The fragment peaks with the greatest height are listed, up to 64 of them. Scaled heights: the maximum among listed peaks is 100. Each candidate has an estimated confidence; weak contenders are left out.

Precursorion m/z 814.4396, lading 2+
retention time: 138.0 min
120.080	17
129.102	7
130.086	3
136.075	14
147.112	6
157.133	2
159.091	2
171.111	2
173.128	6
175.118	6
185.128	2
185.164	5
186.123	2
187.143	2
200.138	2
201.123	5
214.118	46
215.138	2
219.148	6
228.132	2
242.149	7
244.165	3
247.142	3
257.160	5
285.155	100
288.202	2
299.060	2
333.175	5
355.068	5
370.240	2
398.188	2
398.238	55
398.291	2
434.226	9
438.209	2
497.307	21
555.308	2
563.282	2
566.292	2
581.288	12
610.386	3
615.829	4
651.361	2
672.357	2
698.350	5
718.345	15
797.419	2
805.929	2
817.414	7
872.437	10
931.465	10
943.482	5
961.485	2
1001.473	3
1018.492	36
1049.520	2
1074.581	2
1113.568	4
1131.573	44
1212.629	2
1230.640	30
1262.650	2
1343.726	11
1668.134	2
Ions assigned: 147.112 -> y_1; 333.175 -> y_3; 434.226 -> y_4; 581.288 -> y_5; 718.345 -> y_6; 817.414 -> y_7; 931.465 -> y_8; 1018.492 -> y_9; 1131.573 -> y_10; 566.292 -> y_10++; 1230.640 -> y_11; 615.829 -> y_11++; 1343.726 -> y_12; 672.357 -> y_12++; 214.118 -> b_2; 285.155 -> b_3; 398.238 -> b_4; 497.307 -> b_5; 610.386 -> b_6; 129.102 -> y_1-H2O; 130.086 -> y_1-NH3; 563.282 -> y_5-H2O; 1001.473 -> y_9-NH3; 1113.568 -> y_10-H2O; 1212.629 -> y_11-H2O; 186.123 -> a_2; 257.160 -> a_3; 370.240 -> a_4; 805.929 -> precursor-NH3++; 157.133 -> internal LA-CO; 173.128 -> internal LS-CO; 185.128 -> internal LA; 201.123 -> internal LS; 438.209 -> internal SNVH; 120.080 -> immonium F
Top candidate: [Carbamyl]-GLALVLSNVHFTGEK
P(correct): 0.99
Lower-ranked matches: none close
PTMs: carbamylation on the N-terminus
Bond coverage: 12 of 14
Protein match: Caspase-2 (CASP2, P42575)

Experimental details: Sample organism: Homo sapiens. Conditions of this sample: run type: fraction series; strain: HEK293; material: cells; dose: 1 mg peptide; fraction: 03. Protease: trypsin. Peptides were fragmented with HCD.